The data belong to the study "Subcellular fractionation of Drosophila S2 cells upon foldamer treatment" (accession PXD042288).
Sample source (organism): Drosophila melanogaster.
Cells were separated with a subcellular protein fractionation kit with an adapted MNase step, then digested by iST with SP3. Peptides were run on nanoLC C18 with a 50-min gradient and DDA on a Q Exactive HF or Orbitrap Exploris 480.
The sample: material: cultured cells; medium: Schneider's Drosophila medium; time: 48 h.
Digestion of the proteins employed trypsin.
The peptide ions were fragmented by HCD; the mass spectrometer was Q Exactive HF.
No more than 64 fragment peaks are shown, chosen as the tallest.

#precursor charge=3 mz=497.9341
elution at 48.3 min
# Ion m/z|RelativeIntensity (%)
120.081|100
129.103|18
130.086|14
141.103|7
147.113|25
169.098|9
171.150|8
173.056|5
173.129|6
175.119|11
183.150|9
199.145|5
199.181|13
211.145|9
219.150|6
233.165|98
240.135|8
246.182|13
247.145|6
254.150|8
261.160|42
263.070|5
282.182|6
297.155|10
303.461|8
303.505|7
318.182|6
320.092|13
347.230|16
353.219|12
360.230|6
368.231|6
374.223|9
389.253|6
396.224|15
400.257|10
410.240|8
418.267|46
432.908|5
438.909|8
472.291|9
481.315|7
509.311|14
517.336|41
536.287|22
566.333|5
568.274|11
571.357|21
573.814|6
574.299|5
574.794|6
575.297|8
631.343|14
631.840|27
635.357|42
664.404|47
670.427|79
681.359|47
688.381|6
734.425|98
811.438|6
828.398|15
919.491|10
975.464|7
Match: LPAAGVGDM(ox)FVATVK
ID confidence: high
Formula: C67H110N16O20S
Calculated monoisotopic mass: 1490.7803 Da
Cleavages seen: 13 of 14
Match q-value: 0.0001
Neutral mass: 1490.780 Da
Annotation: imm F 120.081, y1-H2O 129.103, y1-NH3 130.086, y1 147.113, a2 183.150, b2 211.145, internal PAA 240.135, y2 246.182, b3 282.182, internal PAAG 297.155, internal FVA 318.182, internal GDM(ox) 320.092, y3 347.230, b4 353.219, internal PAAGV 396.224, y4-H2O 400.257, b5 410.240, y4 418.267, a6 481.315, b6 509.311, y5 517.336, b7 566.333, y6 664.404, b8 681.359, y7 811.438, b9 828.398, y9-CH4SO 919.491, b10 975.464